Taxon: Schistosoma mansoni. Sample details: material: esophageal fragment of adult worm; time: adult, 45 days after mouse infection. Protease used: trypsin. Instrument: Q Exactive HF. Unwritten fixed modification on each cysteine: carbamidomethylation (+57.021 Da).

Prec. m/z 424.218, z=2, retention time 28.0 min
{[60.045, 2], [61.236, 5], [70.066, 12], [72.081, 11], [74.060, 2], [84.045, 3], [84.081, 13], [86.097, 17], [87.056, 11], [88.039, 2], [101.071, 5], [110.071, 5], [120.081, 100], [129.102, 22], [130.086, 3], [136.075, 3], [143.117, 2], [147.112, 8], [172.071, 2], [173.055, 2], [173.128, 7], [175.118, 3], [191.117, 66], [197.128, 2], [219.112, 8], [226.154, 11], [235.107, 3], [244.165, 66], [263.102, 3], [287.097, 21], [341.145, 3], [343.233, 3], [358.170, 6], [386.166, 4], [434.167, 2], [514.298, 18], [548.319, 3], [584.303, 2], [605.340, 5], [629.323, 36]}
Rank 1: AFDGNVPK (near certain, 99%)
Theoretical neutral mass: 846.4236 Da | Intensity explained: 85% | Cleavages seen: 5 of 7 | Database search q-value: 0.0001 | Protein: DUF3421 domain-containing protein (A0A3Q0KSA4) | Location: 89-96 | Organism: Schistosoma mansoni | Observed mass: 846.421 Da | Stretches of unproven order: A1-F2, G4-N5
Fragment matches:
imm P: 70.066
imm V: 72.081
imm K-NH3: 84.081
imm N: 87.056
imm D: 88.039
imm F: 120.081
y1-H2O: 129.102
y1-NH3: 130.086
y1: 147.112
int GN: 172.071
int DG: 173.055
a2: 191.117
int VP: 197.128
b2: 219.112
y2-H2O: 226.154
int FD-CO: 235.107
y2: 244.165
int FD: 263.102
int DGN: 287.097
y3: 343.233
int DGNV: 386.166
int FDGN: 434.167
y5: 514.298
y6: 629.323